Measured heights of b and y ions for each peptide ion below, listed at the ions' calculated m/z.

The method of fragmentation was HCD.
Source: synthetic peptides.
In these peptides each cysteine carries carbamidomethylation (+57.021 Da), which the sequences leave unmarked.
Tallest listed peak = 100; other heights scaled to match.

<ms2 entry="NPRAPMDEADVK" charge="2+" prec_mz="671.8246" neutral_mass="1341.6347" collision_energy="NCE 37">
<mz_array>147.113 212.103 246.181 361.208 368.204 391.684 432.245 439.241 456.206 549.238 561.288 614.803 667.334 782.361 904.408 911.404 975.445 982.441 1097.468 1196.536</mz_array>
<intensity_array>46.0 2.0 46.0 5.0 13.0 3.0 5.0 9.0 7.0 3.0 3.0 2.0 7.0 41.0 3.0 16.0 3.0 6.0 100.0 6.0</intensity_array>
<ann>"y1" "b2" "y2" "y3" "b3" "b7++" "y4" "b4" "b8++" "b10++" "y5" "y11++" "b6" "b7" "y8" "b8" "y9" "b9" "b10" "b11"</ann>
</ms2>

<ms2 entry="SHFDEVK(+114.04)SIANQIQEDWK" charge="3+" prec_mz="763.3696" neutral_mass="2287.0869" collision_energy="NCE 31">
<mz_array>147.113 225.098 333.192 372.167 448.219 479.225 487.194 522.741 530.757 566.275 577.262 579.283 614.801 616.236 671.823 705.320 715.305 735.852 787.402 792.394 818.404 836.936 946.463 957.442 978.458 1032.505 1044.474 1060.506 1071.498 1131.543 1157.559 1228.596 1244.627 1331.659</mz_array>
<intensity_array>23.0 100.0 52.0 28.0 18.0 9.0 13.0 8.0 3.0 6.0 29.0 4.0 5.0 35.0 6.0 53.0 66.0 14.0 6.0 6.0 50.0 5.0 21.0 18.0 4.0 9.0 9.0 49.0 4.0 60.0 5.0 7.0 11.0 17.0</intensity_array>
<ann>"y1" "b2" "y2" "b3" "y3" "b7++" "b4" "b8++" "y8++" "y9++" "y4" "b9++" "b10++" "b5" "b11++" "y5" "b6" "b12++" "y12++" "b13++" "y6" "y13++" "y7" "b7" "b16++" "y16++" "b8" "y8" "b17++" "y9" "b9" "b10" "y10" "y11"</ann>
</ms2>

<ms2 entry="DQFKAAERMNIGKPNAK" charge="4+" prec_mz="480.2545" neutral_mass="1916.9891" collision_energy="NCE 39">
<mz_array>147.113 215.126 218.150 244.093 316.163 332.193 391.161 429.246 443.575 467.254 473.741 509.952 539.261 557.341 564.819 590.293 591.302 596.282 614.362 629.340 664.859 681.335 700.377 727.446 764.425 972.530</mz_array>
<intensity_array>47.0 16.0 22.0 53.0 2.0 23.0 4.0 100.0 2.0 5.0 4.0 7.0 3.0 8.0 3.0 4.0 2.0 12.0 14.0 7.0 12.0 3.0 31.0 2.0 3.0 12.0</intensity_array>
<ann>"y1" "y4++" "y2" "b2" "b8+++" "y3" "b3" "y4" "y12+++" "y13+++" "b8++" "y14+++" "b9++" "y5" "y10++" "b5" "b16+++" "b10++" "y6" "y11++" "y12++" "b12++" "y13++" "y7" "y14++" "y9"</ann>
</ms2>